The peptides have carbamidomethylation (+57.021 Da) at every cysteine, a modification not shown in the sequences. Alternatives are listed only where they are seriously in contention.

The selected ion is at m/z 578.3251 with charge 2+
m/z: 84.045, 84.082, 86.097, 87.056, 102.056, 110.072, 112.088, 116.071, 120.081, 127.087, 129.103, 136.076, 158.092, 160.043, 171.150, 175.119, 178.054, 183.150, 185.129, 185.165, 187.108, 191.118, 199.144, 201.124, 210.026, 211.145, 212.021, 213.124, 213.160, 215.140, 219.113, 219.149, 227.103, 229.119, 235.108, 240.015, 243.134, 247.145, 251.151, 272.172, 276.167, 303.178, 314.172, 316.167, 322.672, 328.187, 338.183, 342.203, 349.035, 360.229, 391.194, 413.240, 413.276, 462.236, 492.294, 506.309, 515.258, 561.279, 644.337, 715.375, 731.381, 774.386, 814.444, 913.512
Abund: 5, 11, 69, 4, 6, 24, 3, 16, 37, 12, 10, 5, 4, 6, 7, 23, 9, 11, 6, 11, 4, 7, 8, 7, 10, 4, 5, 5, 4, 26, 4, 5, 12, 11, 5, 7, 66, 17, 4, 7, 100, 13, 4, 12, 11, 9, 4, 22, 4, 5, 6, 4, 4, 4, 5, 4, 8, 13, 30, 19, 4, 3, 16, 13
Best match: IEVVAPGVN(deam)TR
Estimated probability: 99%
Modified residues: deamidation on N9; Formula: C50H86N14O17; Calculated monoisotopic mass: 1154.6295 Da; Matched intensity: 57%; From protein: ATP synthase subunit alpha (atpA, A0A0S4KSK2); Protein positions: 129-139; Taxon: Candidatus Nitrospira; Order not shown by the fragments: I1-E2, P6-V8
Assigned peaks: 84.045 E-H2O immonium, 86.097 L/I immonium, 102.056 E immonium, 112.088 R-NH3 immonium, 158.092 y(1)-NH3, 171.150 internal VV-CO, 175.119 y(1), 199.144 internal VV, 201.124 internal EV-CO, 215.140 a(2), 229.119 internal EV, 243.134 b(2), 276.167 y(2), 322.672 y(6)²⁺, 328.187 internal EVV, 342.203 b(3), 391.194 y(3), 644.337 y(6), 715.375 y(7), 814.444 y(8), 913.512 y(9)

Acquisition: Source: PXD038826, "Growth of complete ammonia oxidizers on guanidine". Biological source: Candidatus Nitrospira inopinata. Proteins were proteolysed with trypsin. Fragmentation: HCD; instrument: Q Exactive HF.